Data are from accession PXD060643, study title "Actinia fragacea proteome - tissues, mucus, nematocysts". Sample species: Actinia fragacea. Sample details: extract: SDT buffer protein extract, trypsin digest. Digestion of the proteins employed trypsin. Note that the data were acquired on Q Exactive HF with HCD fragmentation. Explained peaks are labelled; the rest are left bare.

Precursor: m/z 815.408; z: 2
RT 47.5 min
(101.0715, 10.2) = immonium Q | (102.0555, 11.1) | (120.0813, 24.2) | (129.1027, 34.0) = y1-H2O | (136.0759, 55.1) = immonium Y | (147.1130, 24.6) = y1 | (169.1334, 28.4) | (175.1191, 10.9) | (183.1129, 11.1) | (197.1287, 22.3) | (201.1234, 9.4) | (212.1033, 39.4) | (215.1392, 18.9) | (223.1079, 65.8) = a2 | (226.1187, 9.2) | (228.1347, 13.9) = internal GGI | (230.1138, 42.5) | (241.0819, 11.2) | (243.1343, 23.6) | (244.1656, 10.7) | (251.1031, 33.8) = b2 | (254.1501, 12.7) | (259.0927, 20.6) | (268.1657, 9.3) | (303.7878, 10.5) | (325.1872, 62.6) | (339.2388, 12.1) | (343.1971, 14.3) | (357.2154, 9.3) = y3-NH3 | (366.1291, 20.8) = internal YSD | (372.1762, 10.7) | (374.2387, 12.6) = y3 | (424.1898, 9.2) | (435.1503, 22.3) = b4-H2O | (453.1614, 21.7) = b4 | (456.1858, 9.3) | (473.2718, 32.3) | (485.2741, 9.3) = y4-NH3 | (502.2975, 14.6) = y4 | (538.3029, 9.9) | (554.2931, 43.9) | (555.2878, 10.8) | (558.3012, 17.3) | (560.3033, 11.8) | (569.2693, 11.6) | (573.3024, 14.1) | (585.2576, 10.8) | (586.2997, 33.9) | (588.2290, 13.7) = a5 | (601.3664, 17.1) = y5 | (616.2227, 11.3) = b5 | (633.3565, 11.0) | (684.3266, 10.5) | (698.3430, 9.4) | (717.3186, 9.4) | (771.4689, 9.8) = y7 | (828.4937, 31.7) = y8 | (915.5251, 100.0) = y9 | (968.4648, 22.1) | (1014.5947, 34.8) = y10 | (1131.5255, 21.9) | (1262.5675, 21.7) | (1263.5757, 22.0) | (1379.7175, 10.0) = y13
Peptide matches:
1) SYSDYVSGGIVQQVK - 98%
Monoisotopic mass: 1628.8046 Da; Cleavages seen: 10 of 14; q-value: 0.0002; Protein: E1 ubiquitin-activating enzyme (LOC116294644, A0A6P8HP33); Position in protein: 288-302; Precursor neutral mass: 1628.801 Da; Residues the ladder does not order: S1-Y2, S3-D4, G9-I10, Q13-V14